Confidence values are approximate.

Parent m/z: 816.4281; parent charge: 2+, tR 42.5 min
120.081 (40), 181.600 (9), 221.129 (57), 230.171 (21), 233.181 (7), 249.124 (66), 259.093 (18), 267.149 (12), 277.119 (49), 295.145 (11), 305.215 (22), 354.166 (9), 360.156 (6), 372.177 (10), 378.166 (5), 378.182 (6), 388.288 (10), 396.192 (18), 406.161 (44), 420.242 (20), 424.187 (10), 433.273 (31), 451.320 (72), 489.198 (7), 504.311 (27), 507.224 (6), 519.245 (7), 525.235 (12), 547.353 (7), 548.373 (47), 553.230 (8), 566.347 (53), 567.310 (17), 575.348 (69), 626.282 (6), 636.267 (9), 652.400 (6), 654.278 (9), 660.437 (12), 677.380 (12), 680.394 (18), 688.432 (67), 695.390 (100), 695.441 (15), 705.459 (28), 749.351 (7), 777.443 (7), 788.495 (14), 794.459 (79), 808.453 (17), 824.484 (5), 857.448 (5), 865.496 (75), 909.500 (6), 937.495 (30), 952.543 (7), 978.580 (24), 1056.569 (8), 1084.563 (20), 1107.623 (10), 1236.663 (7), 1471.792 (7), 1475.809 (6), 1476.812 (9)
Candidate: TFFEELAVEDK[+304.2071]
Match confidence: firm, 99%
Molecular formula: C69[13C]7H115N13[15N]2O24
Calculated monoisotopic mass: 1630.8415 Da
Mass error: +0.1 ppm
Bond coverage: 9 of 10
Protein: ATP-binding cassette sub-family F member 1 (Abcf1, Q6P542)
Residues: 40-50
Organism: Mus musculus
Precursor neutral mass: 1630.842 Da
Order not shown by the fragments: T1-F2
Peaks accounted for: 451.320 = y1 | 566.347 = y2 | 695.390 = y3 | 794.459 = y4 | 865.496 = y5 | 978.580 = y6 | 1107.623 = y7 | 1236.663 = y8 | 249.124 = b2 | 396.192 = b3 | 525.235 = b4 | 654.278 = b5 | 677.380 = y3-H2O | 378.182 = b3-H2O | 507.224 = b4-H2O | 636.267 = b5-H2O | 749.351 = b6-H2O | 221.129 = a2 | 626.282 = a5 | 259.093 = int EE | 267.149 = int FF-CO | 277.119 = int FE | 295.145 = int FF | 354.166 = int EEL-H2O | 372.177 = int EEL | 406.161 = int FEE | 424.187 = int FFE | 519.245 = int FEEL | 553.230 = int FFEE | 120.081 = imm. F | 305.215 = intact tag

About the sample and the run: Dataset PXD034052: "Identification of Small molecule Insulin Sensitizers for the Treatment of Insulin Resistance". Taxonomy: Mus musculus. The sample: multiplex: pooled TMTpro-16plex channels of mixed experimental conditions. Peptides were generated by digestion with trypsin. These are HCD spectra acquired on Orbitrap Eclipse.